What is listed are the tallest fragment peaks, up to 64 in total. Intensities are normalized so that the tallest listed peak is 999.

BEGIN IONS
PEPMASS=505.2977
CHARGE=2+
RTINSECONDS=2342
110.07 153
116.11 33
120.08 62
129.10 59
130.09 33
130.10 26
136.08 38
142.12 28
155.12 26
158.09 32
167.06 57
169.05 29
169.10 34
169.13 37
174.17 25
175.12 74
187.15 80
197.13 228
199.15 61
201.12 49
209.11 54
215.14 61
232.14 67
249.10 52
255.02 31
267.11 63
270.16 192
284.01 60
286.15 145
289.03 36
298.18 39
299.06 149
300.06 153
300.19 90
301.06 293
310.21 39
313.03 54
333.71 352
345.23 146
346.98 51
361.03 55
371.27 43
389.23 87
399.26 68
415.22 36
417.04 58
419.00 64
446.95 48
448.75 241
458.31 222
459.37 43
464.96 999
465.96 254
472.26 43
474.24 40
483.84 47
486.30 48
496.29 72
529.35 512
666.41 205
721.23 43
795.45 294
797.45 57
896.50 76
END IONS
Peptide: LTEHALLGR
Chance of being right: 99%
Modifications: none; Molecular formula: C44H76N14O13; Share of listed intensity explained: 44%; Backbone bonds with an ion: 8 of 8; From protein: Zinc finger protein 324A (ZNF324, O75467); Residues: 179-187; Protein's organism: Homo sapiens; Neutral mass: 1008.581 Da; Order not fixed by the main ion series: none
Fragment assignments: 529.35: y5+; 333.71: y6++; 795.45: y7+; 448.75: y8++; 197.13: b2-H2O+; 458.31: y4+; 666.41: y6+; 110.07: immonium H; 345.23: y3+; 389.23: y7-H2O++; 187.15: a2+; 896.50: y8+; 175.12: y1+; 496.29: p-H2O++; 232.14: y2+; 267.11: EH internal; 215.14: b2+; 209.11: HA internal; 249.10: EH-H2O internal; 158.09: y1-NH3+

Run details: The specimen is from Homo sapiens. Fragmentation used: HCD.